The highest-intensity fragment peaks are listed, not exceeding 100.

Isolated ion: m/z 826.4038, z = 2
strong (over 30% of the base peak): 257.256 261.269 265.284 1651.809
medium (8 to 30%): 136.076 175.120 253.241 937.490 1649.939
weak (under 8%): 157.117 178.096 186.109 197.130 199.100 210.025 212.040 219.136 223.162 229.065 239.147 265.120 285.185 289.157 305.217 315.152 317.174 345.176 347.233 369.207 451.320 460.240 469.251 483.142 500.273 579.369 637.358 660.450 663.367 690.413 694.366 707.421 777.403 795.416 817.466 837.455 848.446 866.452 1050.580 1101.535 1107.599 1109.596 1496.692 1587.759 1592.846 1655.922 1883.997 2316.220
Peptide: (+304.21)-MDFYGAYLPDR, low
Precursor neutral mass: 1650.793 Da
Peaks accounted for:
ion	m/z
p	1651.809
imm Y	136.076
y1	175.120
y9	1101.535
tag ion	305.217
y4	500.273

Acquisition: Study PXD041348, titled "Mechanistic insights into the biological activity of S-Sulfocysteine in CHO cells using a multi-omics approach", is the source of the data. This one is from Cricetulus griseus. The sample: run type: fraction series; strain: CHO-K1 GS; material: cells; extract: tryptic peptides, high pH reversed-phase fraction; fraction: fraction 3. Enzyme: trypsin. Instrument of acquisition: timsTOF Pro.